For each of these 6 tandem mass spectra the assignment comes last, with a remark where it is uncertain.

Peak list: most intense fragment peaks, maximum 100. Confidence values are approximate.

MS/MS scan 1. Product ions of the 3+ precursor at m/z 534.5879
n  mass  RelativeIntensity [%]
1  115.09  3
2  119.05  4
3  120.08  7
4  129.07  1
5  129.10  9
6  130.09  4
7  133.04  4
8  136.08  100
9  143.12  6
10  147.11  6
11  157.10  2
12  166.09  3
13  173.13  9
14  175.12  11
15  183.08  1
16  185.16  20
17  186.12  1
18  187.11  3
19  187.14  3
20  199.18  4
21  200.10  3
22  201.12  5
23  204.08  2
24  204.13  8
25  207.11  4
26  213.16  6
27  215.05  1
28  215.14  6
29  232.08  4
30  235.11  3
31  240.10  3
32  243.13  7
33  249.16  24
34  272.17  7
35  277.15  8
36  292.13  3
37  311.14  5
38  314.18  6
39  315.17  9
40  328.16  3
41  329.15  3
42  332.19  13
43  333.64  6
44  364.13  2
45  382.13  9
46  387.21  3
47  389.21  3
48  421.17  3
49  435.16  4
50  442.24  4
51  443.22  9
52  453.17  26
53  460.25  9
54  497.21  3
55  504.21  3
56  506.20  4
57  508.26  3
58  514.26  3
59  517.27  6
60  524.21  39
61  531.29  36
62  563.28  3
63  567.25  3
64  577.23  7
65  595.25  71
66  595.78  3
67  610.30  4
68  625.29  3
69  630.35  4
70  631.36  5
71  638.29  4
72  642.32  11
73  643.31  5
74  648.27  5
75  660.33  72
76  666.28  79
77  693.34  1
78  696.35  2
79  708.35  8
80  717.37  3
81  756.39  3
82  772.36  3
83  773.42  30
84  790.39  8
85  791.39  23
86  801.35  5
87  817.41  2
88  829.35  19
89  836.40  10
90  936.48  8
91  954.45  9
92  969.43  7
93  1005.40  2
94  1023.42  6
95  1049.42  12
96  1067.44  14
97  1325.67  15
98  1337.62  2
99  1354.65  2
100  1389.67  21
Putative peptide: [Formyl]-HSEAAAAYIEAQQGK
Reliability: 0.65
Could also be: HS[Formyl]EAAAAYIEAQQGK - 0.20
Neutral mass: 1600.742 Da
Peak identities for the leading candidate: 147.11 [y1]; 204.13 [y2]; 332.19 [y3]; 460.25 [y4]; 531.29 [y5]; 660.33 [y6]; 773.42 [y7]; 387.21 [y7 2+]; 936.48 [y8]; 382.13 [b3]; 453.17 [b4]; 524.21 [b5]; 595.25 [b6]; 666.28 [b7]; 333.64 [b7 2+]; 829.35 [b8]; 129.10 [y1-H2O]; 130.09 [y1-NH3]; 186.12 [y2-H2O]; 187.11 [y2-NH3]; 314.18 [y3-H2O]; 315.17 [y3-NH3]; 442.24 [y4-H2O]; 443.22 [y4-NH3]; 514.26 [y5-NH3]; 642.32 [y6-H2O]; 756.39 [y7-NH3]; 364.13 [b3-H2O]; 435.16 [b4-H2O]; 506.20 [b5-H2O]; 577.23 [b6-H2O]; 648.27 [b7-H2O]; 567.25 [a6]; 638.29 [a7]; 801.35 [a8]; 200.10 [internal AQ]; 207.11 [internal AY-CO]; 215.14 [internal IE-CO]; 235.11 [internal AY]; 243.13 [internal IE]; 249.16 [internal YI-CO]; 277.15 [internal YI]; 311.14 [internal EAQ-H2O]; 328.16 [internal AQQ]; 329.15 [internal EAQ]; 136.08 [immonium Y]

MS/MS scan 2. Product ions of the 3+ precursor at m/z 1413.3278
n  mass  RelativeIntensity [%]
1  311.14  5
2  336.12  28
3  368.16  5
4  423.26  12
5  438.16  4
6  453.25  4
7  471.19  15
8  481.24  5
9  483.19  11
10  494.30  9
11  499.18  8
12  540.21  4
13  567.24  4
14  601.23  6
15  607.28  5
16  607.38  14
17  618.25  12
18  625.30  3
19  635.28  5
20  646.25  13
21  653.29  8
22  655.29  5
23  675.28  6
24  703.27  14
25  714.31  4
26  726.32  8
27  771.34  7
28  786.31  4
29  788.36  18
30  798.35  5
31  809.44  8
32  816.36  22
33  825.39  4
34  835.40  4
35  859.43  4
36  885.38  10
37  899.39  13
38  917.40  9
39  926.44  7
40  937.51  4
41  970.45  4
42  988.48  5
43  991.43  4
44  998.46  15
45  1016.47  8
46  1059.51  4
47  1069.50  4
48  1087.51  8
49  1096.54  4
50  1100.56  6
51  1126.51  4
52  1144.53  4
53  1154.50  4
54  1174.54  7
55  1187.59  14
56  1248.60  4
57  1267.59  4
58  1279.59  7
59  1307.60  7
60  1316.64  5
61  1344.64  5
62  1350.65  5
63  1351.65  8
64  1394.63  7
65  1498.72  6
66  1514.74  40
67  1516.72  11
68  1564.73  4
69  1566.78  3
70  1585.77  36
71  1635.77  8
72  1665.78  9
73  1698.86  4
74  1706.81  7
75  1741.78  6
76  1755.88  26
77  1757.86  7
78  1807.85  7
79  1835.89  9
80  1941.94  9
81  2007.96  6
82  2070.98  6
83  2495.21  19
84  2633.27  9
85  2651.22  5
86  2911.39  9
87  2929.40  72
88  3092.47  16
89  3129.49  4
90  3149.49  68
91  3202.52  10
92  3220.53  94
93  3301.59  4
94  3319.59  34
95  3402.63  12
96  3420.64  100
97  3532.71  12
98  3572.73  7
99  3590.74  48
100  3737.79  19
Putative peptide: YGDYFGITVAGYPEAHPDVIEADGLATPESYQSDLAYLK at M+2
Reliability: 0.99
Neutral mass: 4236.962 Da (M+2 peak)
Order taken from the database: Y1-D3, P13-H16, P17-I20, A22-D23, T27-P28, Y31-Q32, S33-D34, Y37-K39
Peak identities: 423.26 [y3]; 494.30 [y4]; 607.38 [y5]; 809.44 [y7]; 1100.56 [y9]; 1187.59 [y10]; 1316.64 [y11]; 1514.74 [y13]; 1585.77 [y14]; 1698.86 [y15]; 1755.88 [y16]; 1941.94 [y18]; 2070.98 [y19]; 2495.21 [y23]; 2929.40 [y27]; 3092.47 [y28]; 3149.49 [y29]; 3220.53 [y30]; 3319.59 [y31]; 3420.64 [y32]; 3590.74 [y34]; 3737.79 [y35]; 336.12 [b3]; 499.18 [b4]; 646.25 [b5]; 703.27 [b6]; 816.36 [b7]; 917.40 [b8]; 1016.47 [b9]; 1087.51 [b10]; 1144.53 [b11]; 1307.60 [b12]; 1741.78 [b16]; 2651.22 [b25]; 2911.39 [y27-H2O]; 3202.52 [y30-H2O]; 3301.59 [y31-H2O]; 3402.63 [y32-H2O]; 3572.73 [y34-H2O]; 798.35 [b7-H2O]; 899.39 [b8-H2O]; 998.46 [b9-H2O]; 1069.50 [b10-H2O]; 1126.51 [b11-H2O]; 1174.54 [b22-H2O 2+]; 471.19 [a4]; 618.25 [a5]; 675.28 [a6]; 788.36 [a7]; 988.48 [a9]; 1279.59 [a12]; 311.14 [internal YF]; 368.16 [internal YFG]; 481.24 [internal YFGI]; 483.19 [internal GDYF]

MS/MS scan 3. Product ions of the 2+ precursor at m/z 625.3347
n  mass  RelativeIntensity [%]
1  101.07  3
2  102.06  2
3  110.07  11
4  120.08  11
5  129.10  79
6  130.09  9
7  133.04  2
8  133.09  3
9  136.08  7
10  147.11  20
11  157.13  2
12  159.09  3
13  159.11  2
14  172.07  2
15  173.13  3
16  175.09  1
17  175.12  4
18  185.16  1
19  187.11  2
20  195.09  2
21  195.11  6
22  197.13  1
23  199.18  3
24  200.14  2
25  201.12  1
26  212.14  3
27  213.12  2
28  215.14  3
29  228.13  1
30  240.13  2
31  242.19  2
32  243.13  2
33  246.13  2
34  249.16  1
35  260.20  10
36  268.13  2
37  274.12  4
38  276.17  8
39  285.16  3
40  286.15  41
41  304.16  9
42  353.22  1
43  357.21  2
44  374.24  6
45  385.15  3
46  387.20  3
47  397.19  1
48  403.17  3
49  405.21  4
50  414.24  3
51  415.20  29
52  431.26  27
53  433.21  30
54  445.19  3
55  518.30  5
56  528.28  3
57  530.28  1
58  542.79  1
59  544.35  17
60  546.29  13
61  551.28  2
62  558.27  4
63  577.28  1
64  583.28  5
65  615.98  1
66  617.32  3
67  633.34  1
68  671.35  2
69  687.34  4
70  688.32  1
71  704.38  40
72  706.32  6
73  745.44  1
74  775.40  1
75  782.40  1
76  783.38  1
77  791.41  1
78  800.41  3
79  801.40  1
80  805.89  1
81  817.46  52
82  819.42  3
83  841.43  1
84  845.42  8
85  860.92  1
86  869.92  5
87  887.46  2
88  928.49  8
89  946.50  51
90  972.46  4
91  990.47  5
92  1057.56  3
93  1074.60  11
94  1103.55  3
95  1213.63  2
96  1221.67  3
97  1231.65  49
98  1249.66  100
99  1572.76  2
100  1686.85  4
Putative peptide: [Formyl]-FKELC[Carbamidomethyl]IGNLK
Reliability: 0.45
Could also be: [Formyl]-FKELC[Carbamidomethyl]LGNLK - 0.45
Neutral mass: 1248.655 Da
Peak identities for the leading candidate: 147.11 [y1]; 260.20 [y2]; 374.24 [y3]; 431.26 [y4]; 544.35 [y5]; 704.38 [y6]; 817.46 [y7]; 946.50 [y8]; 1074.60 [y9]; 304.16 [b2]; 433.21 [b3]; 546.29 [b4]; 706.32 [b5]; 990.47 [b8]; 1103.55 [b9]; 129.10 [y1-H2O]; 130.09 [y1-NH3]; 242.19 [y2-H2O]; 357.21 [y3-NH3]; 414.24 [y4-NH3]; 687.34 [y6-NH3]; 928.49 [y8-H2O]; 1057.56 [y9-NH3]; 286.15 [b2-H2O]; 415.20 [b3-H2O]; 528.28 [b4-H2O]; 688.32 [b5-H2O]; 801.40 [b6-H2O]; 972.46 [b8-H2O]; 276.17 [a2]; 405.21 [a3]; 1249.66 [prec]; 172.07 [internal GN]; 200.14 [internal NL-CO]; 215.14 [internal EL-CO]; 228.13 [internal NL]; 243.13 [internal EL]; 246.13 [internal LC[Carbamidomethyl]-CO]; 274.12 [internal LC[Carbamidomethyl]]; 285.16 [internal IGN]; 385.15 [internal ELC[Carbamidomethyl]-H2O]; 403.17 [internal ELC[Carbamidomethyl]]; 445.19 [internal C[Carbamidomethyl]IGN]; 102.06 [immonium E]; 120.08 [immonium F]; 133.04 [immonium C(cam)]

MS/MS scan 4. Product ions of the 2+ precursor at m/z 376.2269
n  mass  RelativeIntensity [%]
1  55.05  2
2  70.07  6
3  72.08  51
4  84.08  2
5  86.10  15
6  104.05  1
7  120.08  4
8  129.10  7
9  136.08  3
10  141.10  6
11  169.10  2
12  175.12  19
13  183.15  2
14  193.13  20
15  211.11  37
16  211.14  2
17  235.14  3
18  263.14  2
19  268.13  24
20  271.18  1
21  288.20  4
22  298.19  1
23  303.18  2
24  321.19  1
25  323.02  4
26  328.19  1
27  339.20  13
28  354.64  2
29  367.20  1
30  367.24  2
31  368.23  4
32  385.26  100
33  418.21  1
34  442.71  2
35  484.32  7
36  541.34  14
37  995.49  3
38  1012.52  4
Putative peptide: IN[Ammonia-loss]GVPLR
Reliability: 0.75
Neutral mass: 750.439 Da
Peak identities: 175.12 [y1]; 288.20 [y2]; 385.26 [y3]; 484.32 [y4]; 541.34 [y5]; 271.18 [y5 2+]; 211.11 [b2]; 268.13 [b3]; 367.20 [b4]; 367.24 [y3-H2O]; 368.23 [y3-NH3]; 339.20 [a4]; 183.15 [internal PL-CO]; 211.14 [internal PL]; 70.07 [immonium P]; 72.08 [immonium V]; 86.10 [immonium L/I]

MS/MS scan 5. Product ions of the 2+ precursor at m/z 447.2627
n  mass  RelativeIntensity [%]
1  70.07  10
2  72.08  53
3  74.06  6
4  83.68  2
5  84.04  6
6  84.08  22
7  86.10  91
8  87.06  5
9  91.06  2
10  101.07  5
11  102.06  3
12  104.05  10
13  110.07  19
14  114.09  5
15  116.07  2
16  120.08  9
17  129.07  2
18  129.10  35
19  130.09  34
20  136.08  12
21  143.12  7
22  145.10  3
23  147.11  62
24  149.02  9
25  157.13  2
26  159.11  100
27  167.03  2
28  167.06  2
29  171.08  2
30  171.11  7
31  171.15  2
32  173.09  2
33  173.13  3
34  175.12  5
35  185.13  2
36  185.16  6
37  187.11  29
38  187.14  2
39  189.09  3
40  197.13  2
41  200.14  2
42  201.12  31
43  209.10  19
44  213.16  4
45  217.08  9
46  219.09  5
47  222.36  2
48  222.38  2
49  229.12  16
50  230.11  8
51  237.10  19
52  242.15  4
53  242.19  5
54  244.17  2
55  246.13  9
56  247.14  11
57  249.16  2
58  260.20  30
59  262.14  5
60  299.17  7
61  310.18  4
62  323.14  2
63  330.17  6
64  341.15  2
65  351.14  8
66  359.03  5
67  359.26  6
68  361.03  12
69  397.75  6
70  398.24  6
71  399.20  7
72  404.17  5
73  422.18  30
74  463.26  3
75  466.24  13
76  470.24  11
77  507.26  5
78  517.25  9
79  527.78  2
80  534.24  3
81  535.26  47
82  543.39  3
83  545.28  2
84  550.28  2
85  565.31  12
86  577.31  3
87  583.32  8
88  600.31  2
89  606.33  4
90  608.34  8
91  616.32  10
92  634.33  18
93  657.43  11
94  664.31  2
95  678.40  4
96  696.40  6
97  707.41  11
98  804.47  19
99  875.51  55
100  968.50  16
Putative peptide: [Formyl]-AHNALVLK
Reliability: 0.90
Neutral mass: 892.511 Da
Order taken from the database: none
Peak identities: 147.11 [y1]; 260.20 [y2]; 359.26 [y3]; 543.39 [y5]; 657.43 [y6]; 397.75 [y7 2+]; 237.10 [b2]; 351.14 [b3]; 422.18 [b4]; 535.26 [b5]; 634.33 [b6]; 129.10 [y1-H2O]; 130.09 [y1-NH3]; 242.19 [y2-H2O]; 219.09 [b2-H2O]; 404.17 [b4-H2O]; 517.25 [b5-H2O]; 616.32 [b6-H2O]; 209.10 [a2]; 507.26 [a5]; 157.13 [internal AL-CO]; 185.13 [internal AL]; 185.16 [internal LV-CO]; 213.16 [internal LV]; 299.17 [internal NAL]; 398.24 [internal NALV]; 72.08 [immonium V]; 84.08 [immonium K-NH3]; 86.10 [immonium L/I]; 87.06 [immonium N]; 110.07 [immonium H]

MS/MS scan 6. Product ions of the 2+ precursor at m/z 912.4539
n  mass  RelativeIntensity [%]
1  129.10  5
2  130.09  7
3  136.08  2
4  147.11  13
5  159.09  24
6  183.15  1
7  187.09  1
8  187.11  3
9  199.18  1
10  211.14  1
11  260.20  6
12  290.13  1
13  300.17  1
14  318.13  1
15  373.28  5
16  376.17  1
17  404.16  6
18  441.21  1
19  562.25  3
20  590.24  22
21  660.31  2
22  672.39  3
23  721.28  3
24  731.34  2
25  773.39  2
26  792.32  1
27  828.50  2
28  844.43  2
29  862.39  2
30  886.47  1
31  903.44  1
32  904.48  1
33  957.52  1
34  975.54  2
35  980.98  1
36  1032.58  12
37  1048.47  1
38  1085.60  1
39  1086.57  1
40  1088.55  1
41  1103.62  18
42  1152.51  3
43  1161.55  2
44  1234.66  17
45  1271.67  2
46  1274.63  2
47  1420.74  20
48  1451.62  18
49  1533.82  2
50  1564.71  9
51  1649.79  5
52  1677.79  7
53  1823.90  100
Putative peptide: C[Pyro-carbamidomethyl]FIWMAGFRPSDLIK
Reliability: 0.75
Neutral mass: 1822.893 Da
Peak identities: 147.11 [y1]; 260.20 [y2]; 373.28 [y3]; 672.39 [y6]; 828.50 [y7]; 1032.58 [y9]; 1103.62 [y10]; 1234.66 [y11]; 1420.74 [y12]; 1533.82 [y13]; 404.16 [b3]; 590.24 [b4]; 721.28 [b5]; 792.32 [b6]; 1152.51 [b9]; 1451.62 [b12]; 1564.71 [b13]; 1677.79 [b14]; 129.10 [y1-H2O]; 130.09 [y1-NH3]; 376.17 [a3]; 562.25 [a4]; 1649.79 [a14]; 903.44 [prec-H2O 2+]; 1823.90 [prec]; 290.13 [internal WM-CO]; 300.17 [internal IW]; 318.13 [internal WM]; 159.09 [immonium W]

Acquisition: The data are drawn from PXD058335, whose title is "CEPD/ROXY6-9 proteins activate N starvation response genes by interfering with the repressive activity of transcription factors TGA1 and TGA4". Sampled organism(s): Arabidopsis thaliana. Enzymatic digestion was performed using trypsin. Which instrument? Q Exactive HF. Note that fragments of known charge are reported as if singly charged.